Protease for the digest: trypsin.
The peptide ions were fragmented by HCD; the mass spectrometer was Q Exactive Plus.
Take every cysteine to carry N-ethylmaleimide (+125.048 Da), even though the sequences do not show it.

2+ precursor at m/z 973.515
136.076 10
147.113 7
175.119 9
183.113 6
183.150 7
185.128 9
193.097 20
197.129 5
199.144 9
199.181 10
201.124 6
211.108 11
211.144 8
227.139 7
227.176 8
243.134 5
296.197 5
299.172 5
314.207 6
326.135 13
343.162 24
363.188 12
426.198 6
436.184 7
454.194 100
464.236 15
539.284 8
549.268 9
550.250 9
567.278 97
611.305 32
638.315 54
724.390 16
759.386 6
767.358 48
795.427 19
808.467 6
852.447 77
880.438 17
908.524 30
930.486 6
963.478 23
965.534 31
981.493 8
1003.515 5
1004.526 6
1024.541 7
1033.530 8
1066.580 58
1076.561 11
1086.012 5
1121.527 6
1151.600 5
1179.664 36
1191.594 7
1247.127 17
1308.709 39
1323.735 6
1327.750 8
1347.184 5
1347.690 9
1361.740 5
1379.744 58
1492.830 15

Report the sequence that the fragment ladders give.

With a charge of 2+, the precursor at m/z 973.515 amounts to 1945.015 Da as a neutral molecule.

Here is the y series, read from the C-terminus and starting from water plus a proton (19.018):
y1 147.113: +128.095 = K
y3 363.188: +216.075 = a gap consistent with D + T, or E + S
y4 464.236: +101.048 = T
y5 611.305: +147.069 = F
y6 724.390: +113.085 = L/I
y7 795.427: +71.037 = A
y8 852.447: +57.020 = G
y9 965.534: +113.087 = L/I
y10 1066.580: +101.046 = T
y11 1179.664: +113.084 = L/I
y12 1308.709: +129.045 = E
y13 1379.744: +71.035 = A
y14 1492.830: +113.086 = L/I
Subtract the last y ion from the whole peptide (MH+): 453.19 = an unread stretch

The b ions, taken from the N-terminus, build up from a proton (1.007):
b(n) 211.108: +210.101 = an unread stretch
b(n) 326.135: +115.027 = D
b(n) 454.194: +128.059 = Q
b(n) 567.278: +113.084 = L/I
b(n) 638.315: +71.037 = A
b(n) 767.358: +129.043 = E
b(n) 880.438: +113.080 = L/I
b(n) 981.493: +101.055 = T
b(n) 1151.600: +170.107 = a gap consistent with A + V, or G + L/I

Reading, N- to C-terminus: (210.101 Da)DQLAELTLGALFT(216.075 Da)K (unresolved stretches are given as masses). L is written for L/I.

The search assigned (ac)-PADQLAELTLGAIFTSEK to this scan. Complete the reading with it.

- (ac)-PA: calculated 210.100, observed 210.101
- SE: calculated 216.075, observed 216.075
Total: 1945.004 Da calculated, 1945.015 Da from the precursor.

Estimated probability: 0.99
Matched peaks:
| m/z | ion |
|---|---|
| 147.113 | y1 |
| 183.113 | a2 |
| 185.128 | int(LA) |
| 193.097 | b2-H2O |
| 211.108 | b2 |
| 243.134 | int(EL) |
| 326.135 | b3 |
| 363.188 | y3 |
| 426.198 | a4 |
| 436.184 | b4-H2O |
| 454.194 | b4 |
| 464.236 | y4 |
| 539.284 | a5 |
| 549.268 | b5-H2O |
| 550.250 | b5-NH3 |
| 567.278 | b5 |
| 611.305 | y5 |
| 638.315 | b6 |
| 724.390 | y6 |
| 767.358 | b7 |
| 795.427 | y7 |
| 852.447 | y8 |
| 880.438 | b8 |
| 963.478 | b9-H2O |
| 965.534 | y9 |
| 981.493 | b9 |
| 1066.580 | y10 |
| 1076.561 | b10-H2O |
| 1151.600 | b11 |
| 1179.664 | y11 |
| 1308.709 | y12 |
| 1361.740 | y13-H2O |
| 1379.744 | y13 |
| 1492.830 | y14 |